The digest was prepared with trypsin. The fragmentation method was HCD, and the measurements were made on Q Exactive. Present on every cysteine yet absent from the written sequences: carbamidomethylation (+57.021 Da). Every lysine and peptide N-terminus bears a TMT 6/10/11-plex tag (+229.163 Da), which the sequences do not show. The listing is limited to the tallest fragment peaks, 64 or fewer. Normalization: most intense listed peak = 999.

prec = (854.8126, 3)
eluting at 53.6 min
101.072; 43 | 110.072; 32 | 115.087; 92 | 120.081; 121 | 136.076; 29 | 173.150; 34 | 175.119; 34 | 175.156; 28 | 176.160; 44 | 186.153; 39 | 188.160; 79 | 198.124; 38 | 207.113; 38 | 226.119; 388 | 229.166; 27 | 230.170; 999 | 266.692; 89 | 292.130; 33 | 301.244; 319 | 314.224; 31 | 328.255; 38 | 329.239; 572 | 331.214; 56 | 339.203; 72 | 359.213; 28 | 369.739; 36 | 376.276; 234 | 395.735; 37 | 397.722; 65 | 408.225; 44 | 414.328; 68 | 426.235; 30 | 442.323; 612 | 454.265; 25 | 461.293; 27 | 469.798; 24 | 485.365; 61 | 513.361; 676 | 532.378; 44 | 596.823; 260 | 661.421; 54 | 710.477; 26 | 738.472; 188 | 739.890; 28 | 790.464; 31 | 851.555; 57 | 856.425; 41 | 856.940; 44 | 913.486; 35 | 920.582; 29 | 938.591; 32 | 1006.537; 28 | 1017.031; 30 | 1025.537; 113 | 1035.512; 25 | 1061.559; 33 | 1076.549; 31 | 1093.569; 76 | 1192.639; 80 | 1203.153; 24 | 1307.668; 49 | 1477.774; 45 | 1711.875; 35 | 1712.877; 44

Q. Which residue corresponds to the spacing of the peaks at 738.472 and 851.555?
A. The spacing of 113.083 matches leucine or isoleucine (L/I), whose residue mass is 113.084.

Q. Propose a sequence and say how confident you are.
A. VLAPQISFGLDVSSEEERK (0.99)

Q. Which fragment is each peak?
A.
immonium Q: 101.072
immonium F: 120.081
internal PQ-CO: 198.124
internal PQ: 226.119
tag ion: 230.170
y2++: 266.692
internal SFG: 292.130
a1: 301.244
b1: 329.239
y3++: 331.214
internal PQI: 339.203
y1: 376.276
y4++: 395.735
a2: 414.328
internal PQIS: 426.235
b2: 442.323
a3: 485.365
b3: 513.361
y2: 532.378
y8++: 596.823
y3: 661.421
a5: 710.477
b5: 738.472
y4: 790.464
b6: 851.555
b7-H2O: 920.582
b7: 938.591
y6: 1006.537
y16-NH3++: 1017.031
y16++: 1025.537
y7-NH3: 1076.549
y7: 1093.569
y8: 1192.639
y9: 1307.668
y11: 1477.774
y13: 1711.875
y13 13C: 1712.877

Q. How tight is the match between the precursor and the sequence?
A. Against the calculated m/z of 854.8108, the error is +2.1 ppm.

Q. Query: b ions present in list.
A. b1, b2, b3, b5, b6 and b7.

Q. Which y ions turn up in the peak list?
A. y1, y2, y3, y4, y6, y7, y8, y9, y11, y13 and y16.